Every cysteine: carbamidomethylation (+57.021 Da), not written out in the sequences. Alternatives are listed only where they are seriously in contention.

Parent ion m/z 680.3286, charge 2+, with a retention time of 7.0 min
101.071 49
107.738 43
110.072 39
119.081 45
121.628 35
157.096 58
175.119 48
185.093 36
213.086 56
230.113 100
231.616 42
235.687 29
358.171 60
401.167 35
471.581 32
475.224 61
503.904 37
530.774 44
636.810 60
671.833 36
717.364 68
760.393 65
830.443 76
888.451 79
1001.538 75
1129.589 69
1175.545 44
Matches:
* SPDTELNKGENR, near certain, 99%
Modified residues: none
Chemical formula: C54H90N18O23
Protein's organism: Aspergillus brasiliensis
Residues the ladder does not order: N7-K8, G9-N11
Explained peaks: y1 175.119, y4 475.224, y6 717.364, y7 830.443, y9++ 530.774, y10 1175.545, y11++ 636.810, b2 185.093, b4 401.167, a2 157.096
Apparently also in the isolation window: TQQLQEAEKQR, charge 2, m/z 679.85; its peaks: b2 230.113, b3 358.171, y6 760.393, y7 888.451, y8 1001.538, y9 1129.589

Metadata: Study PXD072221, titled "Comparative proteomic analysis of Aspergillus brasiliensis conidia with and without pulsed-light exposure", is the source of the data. The sample was prepared from Aspergillus brasiliensis CBS 101740. Proteins briefly migrated in SDS-PAGE, excised as a single band, cysteines alkylated, trypsin digested; label-free LC-MS/MS on a Q Exactive HF. Experimental condition: strain: CBS 101740; material: conidia; treatment: pulsed light; dose: 1.24 J/cm2. Protein cleavage by trypsin. Measurements were performed with Q Exactive HF as the instrument.